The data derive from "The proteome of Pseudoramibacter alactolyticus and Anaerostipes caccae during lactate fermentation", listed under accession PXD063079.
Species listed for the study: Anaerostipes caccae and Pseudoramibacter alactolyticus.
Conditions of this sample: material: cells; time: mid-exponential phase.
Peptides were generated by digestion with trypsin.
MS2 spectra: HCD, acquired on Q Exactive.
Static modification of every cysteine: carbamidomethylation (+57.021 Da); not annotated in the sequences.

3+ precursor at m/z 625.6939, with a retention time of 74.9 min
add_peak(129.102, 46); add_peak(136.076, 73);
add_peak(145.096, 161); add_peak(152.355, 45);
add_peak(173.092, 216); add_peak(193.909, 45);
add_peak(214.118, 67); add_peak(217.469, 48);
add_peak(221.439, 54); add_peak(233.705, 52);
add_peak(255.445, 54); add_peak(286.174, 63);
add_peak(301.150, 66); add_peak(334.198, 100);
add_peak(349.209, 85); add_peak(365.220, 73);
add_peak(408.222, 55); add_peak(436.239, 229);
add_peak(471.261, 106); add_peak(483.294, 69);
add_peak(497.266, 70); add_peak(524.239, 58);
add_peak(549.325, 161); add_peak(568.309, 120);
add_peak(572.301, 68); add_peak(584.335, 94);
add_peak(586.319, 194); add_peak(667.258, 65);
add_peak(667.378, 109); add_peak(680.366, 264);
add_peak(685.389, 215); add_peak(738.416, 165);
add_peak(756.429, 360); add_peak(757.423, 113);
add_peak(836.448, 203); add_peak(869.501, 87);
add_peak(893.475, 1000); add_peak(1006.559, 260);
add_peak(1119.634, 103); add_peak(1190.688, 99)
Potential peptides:
#1 TALTGAAVAILGGVMLSTTK (0.99)
Formula: C82H147N21O26S | Intensity explained: 79% | Cleavages seen: 12 of 19 | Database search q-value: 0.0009 | Source protein: Putative glycolate oxidase, subunit GlcD (HMP0721_1530, E6MHP5) | Residues: 81-100 | Taxon: Pseudoramibacter alactolyticus | Neutral mass: 1874.060 Da
Matched peaks:
ion	m/z
y1-18	129.102
a2	145.096
b2	173.092
internal GGV	214.118
b3	286.174
internal TGAA	301.150
y3	349.209
y4	436.239
b6-18	497.266
y5	549.325
b7-18	568.309
b7	586.319
b8-18	667.378
y6	680.366
b8	685.389
b9-18	738.416
b9	756.429
y8	836.448
b10	869.501
y9	893.475
y10	1006.559
y11	1119.634
y12	1190.688